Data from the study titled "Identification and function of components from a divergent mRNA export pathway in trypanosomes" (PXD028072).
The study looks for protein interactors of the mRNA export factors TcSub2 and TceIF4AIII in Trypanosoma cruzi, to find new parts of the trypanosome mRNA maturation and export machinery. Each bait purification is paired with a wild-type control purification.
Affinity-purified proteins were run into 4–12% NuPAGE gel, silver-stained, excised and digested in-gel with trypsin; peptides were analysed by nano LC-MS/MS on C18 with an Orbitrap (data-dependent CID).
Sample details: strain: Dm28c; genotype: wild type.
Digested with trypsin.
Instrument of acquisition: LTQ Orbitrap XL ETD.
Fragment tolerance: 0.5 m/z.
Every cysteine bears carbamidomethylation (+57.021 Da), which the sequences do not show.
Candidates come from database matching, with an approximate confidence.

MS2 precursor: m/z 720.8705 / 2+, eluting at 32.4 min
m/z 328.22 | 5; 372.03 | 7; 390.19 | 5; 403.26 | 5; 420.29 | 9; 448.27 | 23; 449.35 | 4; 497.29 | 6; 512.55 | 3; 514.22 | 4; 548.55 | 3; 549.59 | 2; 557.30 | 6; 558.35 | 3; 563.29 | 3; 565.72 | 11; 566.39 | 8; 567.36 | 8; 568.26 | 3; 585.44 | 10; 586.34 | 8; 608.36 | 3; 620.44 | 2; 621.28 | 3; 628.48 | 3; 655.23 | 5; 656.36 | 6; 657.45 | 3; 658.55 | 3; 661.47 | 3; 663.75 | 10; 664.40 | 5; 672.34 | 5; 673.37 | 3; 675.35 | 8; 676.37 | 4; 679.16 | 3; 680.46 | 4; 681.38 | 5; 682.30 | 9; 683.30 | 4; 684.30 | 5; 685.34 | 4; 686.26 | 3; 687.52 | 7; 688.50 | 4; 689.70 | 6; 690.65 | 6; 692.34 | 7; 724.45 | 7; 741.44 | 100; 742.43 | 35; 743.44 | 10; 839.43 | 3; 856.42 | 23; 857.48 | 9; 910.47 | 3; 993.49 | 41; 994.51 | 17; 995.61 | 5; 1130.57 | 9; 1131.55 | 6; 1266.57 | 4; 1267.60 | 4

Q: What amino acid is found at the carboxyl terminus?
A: Arginine, symbol R.

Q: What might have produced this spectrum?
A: GGPVHHDPLNLER (confidence 99%)

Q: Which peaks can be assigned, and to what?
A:
y6 741.44
y8 993.49
y6 isotope 742.43
b5 448.27
y7 856.42
y8 isotope 994.51
y9(2+) 565.72
b6 585.44
y11(2+) 663.75
y7 isotope 857.48
b7-H2O 682.30
y9 1130.57
a5 420.29
b6-H2O 567.36
y12(2+) 692.34
y6-NH3 724.45
y8(2+) 497.29
y9 isotope 1131.55
a7 672.34
b5 isotope 449.35
b12 1266.57
b7-H2O isotope 683.30
y4-NH3 514.22
b9 910.47
b6-H2O isotope 568.26
y7-NH3 839.43

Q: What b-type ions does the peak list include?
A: b5, b6, b9 and b12.

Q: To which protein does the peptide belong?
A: J domain-containing protein (TCDM_03462, V5DK11), residues 495 to 507.